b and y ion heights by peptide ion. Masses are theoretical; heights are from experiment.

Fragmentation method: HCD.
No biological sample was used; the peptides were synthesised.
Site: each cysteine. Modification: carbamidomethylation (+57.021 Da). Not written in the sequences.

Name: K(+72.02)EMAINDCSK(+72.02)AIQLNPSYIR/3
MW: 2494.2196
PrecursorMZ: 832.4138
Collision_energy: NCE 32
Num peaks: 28
175.119 74 y1
288.203 19 y2
318.179 22 y5++
330.166 25 b2
380.189 7 b6++
451.266 7 y3
461.206 16 b3
532.244 37 b4
538.298 5 y4
552.314 5 y9++
635.351 83 y5
645.328 11 b5
696.810 10 b11++
749.394 59 y6
759.371 22 b6
811.422 10 y13++
862.478 75 y7
868.935 2 y14++
874.398 13 b7
925.957 5 y15++
990.537 100 y8
1022.988 4 b17++
1103.621 41 y9
1161.061 15 b19++
1174.658 31 y10
1374.774 4 y11
1461.806 3 y12
1957.936 2 b16

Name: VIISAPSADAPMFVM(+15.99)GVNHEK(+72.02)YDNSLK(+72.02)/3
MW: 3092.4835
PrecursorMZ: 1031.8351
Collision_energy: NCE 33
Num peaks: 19
110.071 6 y1++
213.160 100 b2
326.244 13 b3
413.276 9 b4
484.313 4 b5
696.326 2 y10++
774.370 2 y12++
970.957 4 y15++
1036.477 5 y16++
1085.003 19 y17++
1120.522 10 y18++
1140.542 11 y8
1277.601 11 y9
1305.596 7 y22++
1391.644 13 y10
1490.712 3 y11
1547.734 14 y12
1694.769 3 y13
1793.837 4 y14

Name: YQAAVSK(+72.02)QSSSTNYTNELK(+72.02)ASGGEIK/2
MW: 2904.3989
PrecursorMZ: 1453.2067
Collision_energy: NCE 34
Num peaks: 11
292.129 76 b2
363.166 100 b3
434.203 41 b4
446.261 36 y4
503.282 55 y5
590.314 79 y6
661.352 92 y7
861.468 85 y8
974.552 24 y9
1318.685 58 y12
1481.748 24 y13